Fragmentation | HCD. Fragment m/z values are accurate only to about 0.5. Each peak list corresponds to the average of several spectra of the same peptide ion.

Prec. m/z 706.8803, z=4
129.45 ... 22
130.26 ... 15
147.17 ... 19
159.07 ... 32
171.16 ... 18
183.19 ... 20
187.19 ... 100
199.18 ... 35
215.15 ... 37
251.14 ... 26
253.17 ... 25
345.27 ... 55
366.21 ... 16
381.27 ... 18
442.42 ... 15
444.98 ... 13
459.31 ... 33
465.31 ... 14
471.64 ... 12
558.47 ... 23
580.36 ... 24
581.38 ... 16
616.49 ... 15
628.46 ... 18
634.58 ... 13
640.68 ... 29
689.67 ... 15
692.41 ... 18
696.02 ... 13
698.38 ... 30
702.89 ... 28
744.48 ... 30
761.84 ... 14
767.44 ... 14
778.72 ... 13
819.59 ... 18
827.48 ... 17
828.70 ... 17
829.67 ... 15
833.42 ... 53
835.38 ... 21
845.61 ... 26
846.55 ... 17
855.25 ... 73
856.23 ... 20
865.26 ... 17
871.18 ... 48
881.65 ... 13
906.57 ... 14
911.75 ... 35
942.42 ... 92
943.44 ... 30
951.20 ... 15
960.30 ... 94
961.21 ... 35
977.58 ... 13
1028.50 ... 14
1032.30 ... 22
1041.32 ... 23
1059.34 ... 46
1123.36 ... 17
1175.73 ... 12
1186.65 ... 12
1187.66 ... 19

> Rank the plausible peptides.
TLLHDKPTPIADRPTPEPTWVNPTK (high)

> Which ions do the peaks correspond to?
187.19,a2
960.30,y17^2
942.42,y8 or b17^2
855.25,y15^2
345.27,y3
833.42,y22^3
871.18,y23^3
1059.34,y19^2
215.15,b2
911.75,y16^2
459.31,y4
159.07,immonium W
744.48,y6
640.68,y17^3
845.61,y7
580.36,b5
1041.32,b19^2
558.47,y5
1032.30,b19-18^2
1187.66,b11
147.17,y1
819.59,y14^2
846.55,y7 iso1
1123.36,y20^2
951.20,y17-18^2
906.57,b8
761.84,y13^2
465.31,b4
778.72,b14^2

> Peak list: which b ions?
b2, b4, b5, b8, b11, b14 and b19.